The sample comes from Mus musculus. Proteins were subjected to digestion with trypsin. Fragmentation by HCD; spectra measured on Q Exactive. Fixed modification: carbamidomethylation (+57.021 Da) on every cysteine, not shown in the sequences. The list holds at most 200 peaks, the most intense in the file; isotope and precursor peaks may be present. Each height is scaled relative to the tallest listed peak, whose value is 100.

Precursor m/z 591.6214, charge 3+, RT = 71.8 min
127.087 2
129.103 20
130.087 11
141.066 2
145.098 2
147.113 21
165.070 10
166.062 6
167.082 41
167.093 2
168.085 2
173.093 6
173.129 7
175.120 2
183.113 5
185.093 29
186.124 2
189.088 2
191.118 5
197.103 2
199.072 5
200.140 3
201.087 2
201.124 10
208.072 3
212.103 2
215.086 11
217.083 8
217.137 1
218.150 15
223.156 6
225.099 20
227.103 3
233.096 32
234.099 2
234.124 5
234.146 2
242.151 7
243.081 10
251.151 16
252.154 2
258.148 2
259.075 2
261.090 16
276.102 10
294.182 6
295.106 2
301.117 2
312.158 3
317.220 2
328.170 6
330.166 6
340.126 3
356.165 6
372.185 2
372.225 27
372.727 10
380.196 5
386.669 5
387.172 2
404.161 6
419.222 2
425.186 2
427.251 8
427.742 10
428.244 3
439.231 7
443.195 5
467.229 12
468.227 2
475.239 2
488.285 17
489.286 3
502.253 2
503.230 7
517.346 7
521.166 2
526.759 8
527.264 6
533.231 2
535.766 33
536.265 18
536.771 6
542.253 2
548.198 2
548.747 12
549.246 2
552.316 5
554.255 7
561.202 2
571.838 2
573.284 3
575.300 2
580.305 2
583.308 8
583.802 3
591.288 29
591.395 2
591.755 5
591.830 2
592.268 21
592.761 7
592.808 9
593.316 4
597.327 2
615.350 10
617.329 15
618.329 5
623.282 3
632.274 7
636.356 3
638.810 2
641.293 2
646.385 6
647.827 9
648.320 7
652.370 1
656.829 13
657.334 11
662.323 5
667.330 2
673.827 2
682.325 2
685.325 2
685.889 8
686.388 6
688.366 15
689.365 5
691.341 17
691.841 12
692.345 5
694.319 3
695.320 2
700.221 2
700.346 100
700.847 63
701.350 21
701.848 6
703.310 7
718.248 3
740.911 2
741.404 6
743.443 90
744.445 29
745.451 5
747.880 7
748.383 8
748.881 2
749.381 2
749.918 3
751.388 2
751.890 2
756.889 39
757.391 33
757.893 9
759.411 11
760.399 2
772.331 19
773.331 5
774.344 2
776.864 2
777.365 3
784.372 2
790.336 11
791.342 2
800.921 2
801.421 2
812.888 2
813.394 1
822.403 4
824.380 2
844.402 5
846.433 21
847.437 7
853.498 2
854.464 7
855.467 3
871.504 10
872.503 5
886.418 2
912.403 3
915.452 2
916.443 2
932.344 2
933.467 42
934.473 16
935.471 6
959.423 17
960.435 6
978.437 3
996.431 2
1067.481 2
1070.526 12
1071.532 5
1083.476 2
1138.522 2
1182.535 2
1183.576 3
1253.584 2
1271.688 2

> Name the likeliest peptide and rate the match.
EMISELHSSAAEGNVAK
Assignment confidence: confident

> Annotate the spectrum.
147.11 [y1], 218.15 [y2], 317.22 [y3], 488.29 [y5], 617.33 [y6], 688.37 [y7], 846.43 [y9], 933.47 [y10], 1070.53 [y11], 535.77 [y11^2], 656.83 [y13^2], 700.35 [y14^2], 756.89 [y15^2], 822.40 [y16^2], 261.09 [b2], 129.10 [y1-H2O], 130.09 [y1-NH3], 200.14 [y2-H2O], 201.12 [y2-NH3], 915.45 [y10-H2O], 916.44 [y10-NH3], 526.76 [y11-H2O^2], 583.31 [y12-H2O^2], 647.83 [y13-H2O^2], 648.32 [y13-NH3^2], 691.34 [y14-H2O^2], 747.88 [y15-H2O^2], 243.08 [b2-H2O], 356.17 [b3-H2O], 443.20 [b4-H2O], 685.33 [b6-H2O], 1067.48 [b10-H2O], 1138.52 [b11-H2O], 233.10 [a2], 173.09 [int(AE-CO)], 189.09 [int(SE-CO)], 197.10 [int(HS-CO)], 199.07 [int(SE-H2O)], 201.09 [int(AE)], 217.08 [int(SE)], 223.16 [int(LH-CO)], 225.10 [int(HS)], 251.15 [int(LH)], 301.12 [int(EGN)], 312.16 [int(ISE-H2O)], 330.17 [int(ISE)], 380.20 [int(ELH)], 467.23 [int(SELH)], 234.10 [a2 iso1], 252.15 [int(LH) iso1], 489.29 [y5 iso1], 527.26 [y11-H2O^2 iso1], 536.27 [y11^2 iso1], 536.77 [y11^2 iso2], 618.33 [y6 iso1], 657.33 [y13^2 iso1], 689.37 [y7 iso1], 691.84 [y14-H2O^2 iso1], 692.35 [y14-H2O^2 iso2], 700.85 [y14^2 iso1], 701.35 [y14^2 iso2], 701.85 [y14^2 iso3], 748.38 [y15-H2O^2 iso1], 748.88 [y15-H2O^2 iso2], 749.38 [y15-H2O^2 iso3], 757.39 [y15^2 iso1], 757.89 [y15^2 iso2], 847.44 [y9 iso1], 934.47 [y10 iso1], 935.47 [y10 iso2], 1071.53 [y11 iso1]
Probably mixed in: M(ox)QQVEASLQPETLRK (3+), giving 276.10 [b2], 404.16 [b3], 503.23 [b4], 517.35 [y4], 632.27 [b5], 646.39 [y5], 703.31 [b6], 743.44 [y6], 790.34 [b7], 871.50 [y7]